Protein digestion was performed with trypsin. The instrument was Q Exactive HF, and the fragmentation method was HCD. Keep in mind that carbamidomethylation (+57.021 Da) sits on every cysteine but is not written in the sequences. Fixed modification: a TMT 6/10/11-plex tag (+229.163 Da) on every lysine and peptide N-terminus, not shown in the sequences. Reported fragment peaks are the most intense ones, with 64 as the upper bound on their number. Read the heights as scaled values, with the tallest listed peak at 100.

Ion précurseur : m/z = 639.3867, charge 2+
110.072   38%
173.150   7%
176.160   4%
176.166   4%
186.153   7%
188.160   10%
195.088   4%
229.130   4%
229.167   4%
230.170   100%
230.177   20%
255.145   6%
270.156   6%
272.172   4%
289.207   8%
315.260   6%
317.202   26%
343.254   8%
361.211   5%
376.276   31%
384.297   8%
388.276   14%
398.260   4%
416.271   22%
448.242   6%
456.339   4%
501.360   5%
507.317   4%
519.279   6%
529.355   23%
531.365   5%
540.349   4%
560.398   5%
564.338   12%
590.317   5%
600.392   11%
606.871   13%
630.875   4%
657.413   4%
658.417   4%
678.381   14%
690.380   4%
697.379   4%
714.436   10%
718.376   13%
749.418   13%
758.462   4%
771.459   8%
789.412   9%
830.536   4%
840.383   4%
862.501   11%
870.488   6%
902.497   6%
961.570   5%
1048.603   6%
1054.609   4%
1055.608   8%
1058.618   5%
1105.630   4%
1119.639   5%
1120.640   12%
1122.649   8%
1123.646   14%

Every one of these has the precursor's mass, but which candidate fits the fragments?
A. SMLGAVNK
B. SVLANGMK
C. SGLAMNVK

Pick B, SVLANGMK. The matched b and y ions number 6 for A, 14 for B and 4 for C.

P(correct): 99%
Fragment assignments: 230.170: cleaved tag | 289.207: a1 | 317.202: b1 | 376.276: y1 | 388.276: a2 | 398.260: b2-H2O | 416.271: b2 | 501.360: a3 | 507.317: y2 | 529.355: b3 | 564.338: y3 | 600.392: b4 | 630.875: prec-NH3++ | 678.381: y4 | 714.436: b5 | 749.418: y5 | 771.459: b6 | 862.501: y6 | 902.497: b7 | 961.570: y7